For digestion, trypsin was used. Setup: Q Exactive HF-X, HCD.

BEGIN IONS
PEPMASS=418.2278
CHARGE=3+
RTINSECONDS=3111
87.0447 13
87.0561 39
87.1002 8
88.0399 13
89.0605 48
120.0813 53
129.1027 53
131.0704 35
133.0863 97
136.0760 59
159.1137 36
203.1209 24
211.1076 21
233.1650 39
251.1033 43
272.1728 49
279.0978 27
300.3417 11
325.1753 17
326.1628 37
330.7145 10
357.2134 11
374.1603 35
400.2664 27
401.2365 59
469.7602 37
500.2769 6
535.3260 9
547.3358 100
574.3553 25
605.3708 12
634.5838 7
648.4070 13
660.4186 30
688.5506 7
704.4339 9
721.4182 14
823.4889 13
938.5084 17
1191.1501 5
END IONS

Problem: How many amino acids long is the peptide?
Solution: The peptide is 10 residues long.

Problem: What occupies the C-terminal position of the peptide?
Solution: It is arginine (R).

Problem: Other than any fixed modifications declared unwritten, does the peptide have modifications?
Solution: No reportable modification.

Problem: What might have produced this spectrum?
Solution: NSLDYIFKPR
ID confidence: 0.99
Other possibilities: none

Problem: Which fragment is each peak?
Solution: 272.1728 y2, 400.2664 y3, 547.3358 y4, 660.4186 y5, 330.7145 y5++, 823.4889 y6, 938.5084 y7, 469.7602 y7++, 87.0561 a1, 88.0399 immonium D, 120.0813 immonium F, 136.0760 immonium Y